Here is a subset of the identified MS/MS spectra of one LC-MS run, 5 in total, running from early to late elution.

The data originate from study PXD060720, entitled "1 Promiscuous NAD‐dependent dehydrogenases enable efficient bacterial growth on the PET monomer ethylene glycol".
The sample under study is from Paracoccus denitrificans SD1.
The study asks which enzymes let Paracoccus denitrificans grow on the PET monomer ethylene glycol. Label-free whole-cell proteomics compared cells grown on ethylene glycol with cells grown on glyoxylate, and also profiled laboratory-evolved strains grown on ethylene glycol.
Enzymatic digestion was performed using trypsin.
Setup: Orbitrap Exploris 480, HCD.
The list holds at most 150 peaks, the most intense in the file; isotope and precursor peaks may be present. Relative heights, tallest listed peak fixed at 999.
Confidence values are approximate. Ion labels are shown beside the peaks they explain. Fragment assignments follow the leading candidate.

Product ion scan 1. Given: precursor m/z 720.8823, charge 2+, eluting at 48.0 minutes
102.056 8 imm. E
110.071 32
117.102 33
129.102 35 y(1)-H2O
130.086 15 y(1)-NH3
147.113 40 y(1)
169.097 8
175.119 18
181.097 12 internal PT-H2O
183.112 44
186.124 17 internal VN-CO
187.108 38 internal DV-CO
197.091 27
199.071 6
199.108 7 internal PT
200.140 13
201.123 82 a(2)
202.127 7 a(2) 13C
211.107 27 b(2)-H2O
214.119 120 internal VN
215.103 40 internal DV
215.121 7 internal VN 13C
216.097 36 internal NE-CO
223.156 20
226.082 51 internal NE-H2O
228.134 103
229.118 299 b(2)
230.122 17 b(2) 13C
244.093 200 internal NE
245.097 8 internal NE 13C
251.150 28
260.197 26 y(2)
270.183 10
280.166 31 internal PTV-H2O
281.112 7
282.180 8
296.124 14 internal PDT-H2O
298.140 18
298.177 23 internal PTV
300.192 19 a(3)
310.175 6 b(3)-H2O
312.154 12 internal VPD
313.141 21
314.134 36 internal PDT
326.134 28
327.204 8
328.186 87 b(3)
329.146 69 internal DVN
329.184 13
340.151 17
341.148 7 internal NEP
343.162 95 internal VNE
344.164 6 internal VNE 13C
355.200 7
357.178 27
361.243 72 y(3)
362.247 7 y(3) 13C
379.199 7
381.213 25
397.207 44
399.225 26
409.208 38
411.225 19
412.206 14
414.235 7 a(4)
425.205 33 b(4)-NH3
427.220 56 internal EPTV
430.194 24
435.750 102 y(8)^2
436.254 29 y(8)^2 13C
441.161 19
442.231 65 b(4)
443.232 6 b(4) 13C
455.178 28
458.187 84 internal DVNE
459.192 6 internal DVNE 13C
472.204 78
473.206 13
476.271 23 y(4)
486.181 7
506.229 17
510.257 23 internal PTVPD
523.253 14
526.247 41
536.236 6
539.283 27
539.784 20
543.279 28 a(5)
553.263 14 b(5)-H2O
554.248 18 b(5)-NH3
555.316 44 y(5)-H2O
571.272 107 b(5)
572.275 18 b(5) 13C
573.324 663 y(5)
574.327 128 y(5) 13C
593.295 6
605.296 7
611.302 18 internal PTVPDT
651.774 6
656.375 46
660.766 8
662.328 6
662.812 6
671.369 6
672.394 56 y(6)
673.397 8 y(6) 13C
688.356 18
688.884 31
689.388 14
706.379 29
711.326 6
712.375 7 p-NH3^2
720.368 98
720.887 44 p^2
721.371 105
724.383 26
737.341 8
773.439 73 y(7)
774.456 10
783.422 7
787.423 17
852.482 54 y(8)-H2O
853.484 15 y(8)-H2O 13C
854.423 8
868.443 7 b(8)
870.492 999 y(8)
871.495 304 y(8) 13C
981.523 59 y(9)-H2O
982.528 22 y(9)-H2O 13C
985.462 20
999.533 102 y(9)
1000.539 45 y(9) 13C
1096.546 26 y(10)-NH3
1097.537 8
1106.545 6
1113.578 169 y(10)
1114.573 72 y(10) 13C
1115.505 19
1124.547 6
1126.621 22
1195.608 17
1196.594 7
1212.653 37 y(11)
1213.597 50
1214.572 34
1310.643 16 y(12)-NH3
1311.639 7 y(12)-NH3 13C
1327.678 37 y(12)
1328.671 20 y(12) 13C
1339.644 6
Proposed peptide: IDVNEPTVPDTIK (confidence 0.99)
Molecular formula: C63H105N15O23
Share of listed intensity explained: 76%
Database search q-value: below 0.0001
Observed mass: 1439.750 Da
Order not shown by the fragments: none

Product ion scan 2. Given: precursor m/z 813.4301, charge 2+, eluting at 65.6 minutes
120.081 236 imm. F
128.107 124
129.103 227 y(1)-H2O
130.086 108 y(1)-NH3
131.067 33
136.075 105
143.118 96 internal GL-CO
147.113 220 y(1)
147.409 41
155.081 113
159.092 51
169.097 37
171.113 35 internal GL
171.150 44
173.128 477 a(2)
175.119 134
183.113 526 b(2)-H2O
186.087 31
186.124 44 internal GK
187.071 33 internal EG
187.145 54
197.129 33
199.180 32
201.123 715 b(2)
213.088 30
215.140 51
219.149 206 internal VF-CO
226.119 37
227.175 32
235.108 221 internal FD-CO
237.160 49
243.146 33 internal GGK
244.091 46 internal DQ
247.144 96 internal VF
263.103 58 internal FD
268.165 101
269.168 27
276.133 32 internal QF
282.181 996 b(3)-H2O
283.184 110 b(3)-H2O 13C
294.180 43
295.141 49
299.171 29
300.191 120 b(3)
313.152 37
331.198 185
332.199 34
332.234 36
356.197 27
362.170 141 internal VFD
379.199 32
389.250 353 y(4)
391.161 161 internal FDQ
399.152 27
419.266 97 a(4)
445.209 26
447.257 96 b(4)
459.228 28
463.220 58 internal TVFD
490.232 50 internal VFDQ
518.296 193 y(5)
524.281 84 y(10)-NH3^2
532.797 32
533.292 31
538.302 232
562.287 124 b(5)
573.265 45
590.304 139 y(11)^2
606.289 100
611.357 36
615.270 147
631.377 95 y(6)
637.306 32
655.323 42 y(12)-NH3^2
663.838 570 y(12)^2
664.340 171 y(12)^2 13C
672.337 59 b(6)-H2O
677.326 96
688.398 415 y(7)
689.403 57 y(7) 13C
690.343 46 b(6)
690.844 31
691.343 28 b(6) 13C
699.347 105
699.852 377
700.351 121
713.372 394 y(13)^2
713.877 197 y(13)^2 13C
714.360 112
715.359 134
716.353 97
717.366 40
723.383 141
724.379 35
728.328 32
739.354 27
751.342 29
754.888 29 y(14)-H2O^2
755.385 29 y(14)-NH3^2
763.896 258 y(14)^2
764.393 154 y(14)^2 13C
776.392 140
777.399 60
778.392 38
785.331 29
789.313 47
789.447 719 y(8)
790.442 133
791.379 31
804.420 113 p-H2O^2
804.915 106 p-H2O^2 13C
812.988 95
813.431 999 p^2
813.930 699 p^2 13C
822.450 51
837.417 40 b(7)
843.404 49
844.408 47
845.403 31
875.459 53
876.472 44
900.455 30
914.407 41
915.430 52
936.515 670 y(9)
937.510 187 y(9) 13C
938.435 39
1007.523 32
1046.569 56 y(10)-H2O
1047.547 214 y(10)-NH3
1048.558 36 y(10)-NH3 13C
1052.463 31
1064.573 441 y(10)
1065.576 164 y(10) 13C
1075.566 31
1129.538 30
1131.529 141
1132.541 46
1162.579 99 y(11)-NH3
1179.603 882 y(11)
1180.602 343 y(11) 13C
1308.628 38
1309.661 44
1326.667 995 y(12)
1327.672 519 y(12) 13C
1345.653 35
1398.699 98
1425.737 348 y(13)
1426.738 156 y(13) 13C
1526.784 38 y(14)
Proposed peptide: VTVFDQFTGLEGGKK (confidence 0.99)
Molecular formula: C74H116N18O23
Share of listed intensity explained: 76%
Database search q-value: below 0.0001
Observed mass: 1624.846 Da
Order not shown by the fragments: G12-K14

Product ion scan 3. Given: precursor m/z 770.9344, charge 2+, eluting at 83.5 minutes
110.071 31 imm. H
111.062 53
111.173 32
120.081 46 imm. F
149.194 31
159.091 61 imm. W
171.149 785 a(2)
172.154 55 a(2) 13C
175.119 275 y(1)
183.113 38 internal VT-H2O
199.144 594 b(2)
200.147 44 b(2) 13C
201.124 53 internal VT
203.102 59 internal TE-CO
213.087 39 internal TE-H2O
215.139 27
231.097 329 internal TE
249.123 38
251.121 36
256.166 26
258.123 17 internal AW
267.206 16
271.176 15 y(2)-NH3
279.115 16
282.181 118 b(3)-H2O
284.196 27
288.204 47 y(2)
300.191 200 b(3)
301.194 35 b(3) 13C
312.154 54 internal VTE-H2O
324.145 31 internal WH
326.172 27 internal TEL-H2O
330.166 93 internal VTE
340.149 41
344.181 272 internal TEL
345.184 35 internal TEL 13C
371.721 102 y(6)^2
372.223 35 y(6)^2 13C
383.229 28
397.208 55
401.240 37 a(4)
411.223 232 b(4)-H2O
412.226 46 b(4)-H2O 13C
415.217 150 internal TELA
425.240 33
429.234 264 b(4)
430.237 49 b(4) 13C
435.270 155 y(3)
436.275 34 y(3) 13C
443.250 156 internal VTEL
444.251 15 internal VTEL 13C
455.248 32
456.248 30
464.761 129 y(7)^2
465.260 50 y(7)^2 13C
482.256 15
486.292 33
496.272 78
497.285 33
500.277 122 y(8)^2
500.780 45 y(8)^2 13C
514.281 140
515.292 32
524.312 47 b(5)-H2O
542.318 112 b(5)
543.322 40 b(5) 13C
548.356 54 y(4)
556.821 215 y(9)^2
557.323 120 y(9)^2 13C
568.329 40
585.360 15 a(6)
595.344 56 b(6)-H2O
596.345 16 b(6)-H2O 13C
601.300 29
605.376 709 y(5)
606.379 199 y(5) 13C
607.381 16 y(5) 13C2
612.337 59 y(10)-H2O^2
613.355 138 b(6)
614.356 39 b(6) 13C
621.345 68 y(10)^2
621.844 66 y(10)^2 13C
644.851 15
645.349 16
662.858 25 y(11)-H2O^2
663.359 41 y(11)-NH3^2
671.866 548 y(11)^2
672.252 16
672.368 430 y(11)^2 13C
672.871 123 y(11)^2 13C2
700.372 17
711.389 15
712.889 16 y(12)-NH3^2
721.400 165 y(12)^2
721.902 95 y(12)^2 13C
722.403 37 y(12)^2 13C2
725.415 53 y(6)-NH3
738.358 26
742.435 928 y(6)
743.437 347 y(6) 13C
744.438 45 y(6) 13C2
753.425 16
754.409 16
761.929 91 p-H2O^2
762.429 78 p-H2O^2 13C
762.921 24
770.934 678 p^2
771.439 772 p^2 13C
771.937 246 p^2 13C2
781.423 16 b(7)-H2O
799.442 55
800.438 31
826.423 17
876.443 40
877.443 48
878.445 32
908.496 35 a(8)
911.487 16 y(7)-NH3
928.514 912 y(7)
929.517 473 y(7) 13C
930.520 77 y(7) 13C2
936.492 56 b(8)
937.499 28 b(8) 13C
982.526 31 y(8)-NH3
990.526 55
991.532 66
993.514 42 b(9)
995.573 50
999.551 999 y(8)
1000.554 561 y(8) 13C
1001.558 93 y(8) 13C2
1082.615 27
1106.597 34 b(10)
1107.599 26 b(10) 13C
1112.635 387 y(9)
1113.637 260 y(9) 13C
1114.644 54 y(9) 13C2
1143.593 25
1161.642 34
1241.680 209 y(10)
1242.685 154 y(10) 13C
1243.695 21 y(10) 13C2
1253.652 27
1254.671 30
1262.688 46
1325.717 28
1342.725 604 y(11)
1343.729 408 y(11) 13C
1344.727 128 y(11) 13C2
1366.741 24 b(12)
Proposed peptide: VVTELAWHGLFIR (confidence 0.99)
Molecular formula: C74H113N19O17
Share of listed intensity explained: 91%
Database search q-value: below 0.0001
Observed mass: 1539.854 Da
Order not shown by the fragments: none

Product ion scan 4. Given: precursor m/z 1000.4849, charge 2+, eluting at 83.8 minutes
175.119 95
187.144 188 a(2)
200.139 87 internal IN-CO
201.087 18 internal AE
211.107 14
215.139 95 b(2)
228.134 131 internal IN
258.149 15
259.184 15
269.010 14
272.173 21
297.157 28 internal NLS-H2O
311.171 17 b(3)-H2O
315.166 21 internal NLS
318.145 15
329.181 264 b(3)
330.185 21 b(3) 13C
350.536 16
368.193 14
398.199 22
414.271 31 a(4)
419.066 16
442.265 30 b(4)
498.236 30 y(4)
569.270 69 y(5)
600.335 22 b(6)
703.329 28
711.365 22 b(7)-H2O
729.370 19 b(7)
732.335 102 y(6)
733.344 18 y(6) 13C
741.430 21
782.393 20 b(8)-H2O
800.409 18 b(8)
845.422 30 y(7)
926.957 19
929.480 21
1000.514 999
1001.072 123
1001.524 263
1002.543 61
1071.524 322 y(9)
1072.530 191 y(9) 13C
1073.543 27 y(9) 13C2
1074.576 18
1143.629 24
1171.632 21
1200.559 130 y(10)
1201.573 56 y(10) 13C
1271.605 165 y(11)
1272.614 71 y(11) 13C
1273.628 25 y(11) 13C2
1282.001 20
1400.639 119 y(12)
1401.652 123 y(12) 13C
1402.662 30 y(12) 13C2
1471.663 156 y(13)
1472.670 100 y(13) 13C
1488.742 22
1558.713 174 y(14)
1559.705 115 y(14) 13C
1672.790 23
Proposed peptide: TINLSAEAEPEIYATCFK (confidence 0.90)
Observed mass: 1998.955 Da

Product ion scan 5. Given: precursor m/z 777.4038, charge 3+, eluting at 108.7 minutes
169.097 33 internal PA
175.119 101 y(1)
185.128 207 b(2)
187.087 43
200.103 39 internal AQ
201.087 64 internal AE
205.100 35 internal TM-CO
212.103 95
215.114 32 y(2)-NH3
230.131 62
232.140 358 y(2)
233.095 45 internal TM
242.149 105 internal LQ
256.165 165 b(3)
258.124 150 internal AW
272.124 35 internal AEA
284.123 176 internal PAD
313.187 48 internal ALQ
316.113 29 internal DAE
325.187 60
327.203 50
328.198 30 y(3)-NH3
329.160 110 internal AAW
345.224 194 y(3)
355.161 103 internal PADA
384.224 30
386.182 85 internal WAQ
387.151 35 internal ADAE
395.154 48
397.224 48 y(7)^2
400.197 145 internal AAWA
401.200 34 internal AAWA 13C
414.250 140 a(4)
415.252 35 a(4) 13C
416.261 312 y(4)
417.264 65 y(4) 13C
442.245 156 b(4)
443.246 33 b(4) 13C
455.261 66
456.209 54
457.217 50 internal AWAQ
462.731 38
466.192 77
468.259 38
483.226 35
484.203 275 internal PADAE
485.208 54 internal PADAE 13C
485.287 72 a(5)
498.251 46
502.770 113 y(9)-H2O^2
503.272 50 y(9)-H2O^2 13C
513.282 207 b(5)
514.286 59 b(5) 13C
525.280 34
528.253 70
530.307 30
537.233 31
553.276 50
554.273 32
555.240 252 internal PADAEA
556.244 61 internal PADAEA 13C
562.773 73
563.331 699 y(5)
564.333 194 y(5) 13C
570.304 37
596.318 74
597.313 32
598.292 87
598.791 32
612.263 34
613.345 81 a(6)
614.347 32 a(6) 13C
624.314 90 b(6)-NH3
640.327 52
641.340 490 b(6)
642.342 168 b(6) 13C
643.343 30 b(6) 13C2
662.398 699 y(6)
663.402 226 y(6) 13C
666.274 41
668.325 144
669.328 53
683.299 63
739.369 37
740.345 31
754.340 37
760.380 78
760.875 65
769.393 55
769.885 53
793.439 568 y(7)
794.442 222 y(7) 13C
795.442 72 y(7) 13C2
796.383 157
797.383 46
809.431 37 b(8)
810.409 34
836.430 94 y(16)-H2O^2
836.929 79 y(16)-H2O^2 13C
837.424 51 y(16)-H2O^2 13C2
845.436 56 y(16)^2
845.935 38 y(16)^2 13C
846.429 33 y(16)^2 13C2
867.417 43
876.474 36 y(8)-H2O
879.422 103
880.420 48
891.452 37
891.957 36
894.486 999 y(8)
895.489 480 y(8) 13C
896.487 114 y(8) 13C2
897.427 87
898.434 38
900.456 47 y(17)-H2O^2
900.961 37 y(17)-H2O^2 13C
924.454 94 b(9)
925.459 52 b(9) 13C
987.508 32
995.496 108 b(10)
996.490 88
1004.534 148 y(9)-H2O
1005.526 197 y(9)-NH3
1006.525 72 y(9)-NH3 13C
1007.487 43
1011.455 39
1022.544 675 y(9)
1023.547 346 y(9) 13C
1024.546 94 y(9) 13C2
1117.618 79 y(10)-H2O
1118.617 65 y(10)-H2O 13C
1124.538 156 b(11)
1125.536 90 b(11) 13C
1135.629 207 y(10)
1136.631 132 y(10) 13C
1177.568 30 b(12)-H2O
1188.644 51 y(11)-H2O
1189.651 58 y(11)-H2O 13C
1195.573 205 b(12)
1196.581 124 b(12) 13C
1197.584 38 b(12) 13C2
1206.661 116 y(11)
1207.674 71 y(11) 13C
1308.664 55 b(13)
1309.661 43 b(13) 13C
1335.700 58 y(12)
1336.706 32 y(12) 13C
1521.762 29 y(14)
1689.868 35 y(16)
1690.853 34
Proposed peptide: LAAWAQPADAEALQTMVFAIGR (confidence 0.99)
Molecular formula: C105H164N28O30S
Share of listed intensity explained: 82%
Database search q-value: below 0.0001
Observed mass: 2329.190 Da
Order not shown by the fragments: L1-A2, P7-A8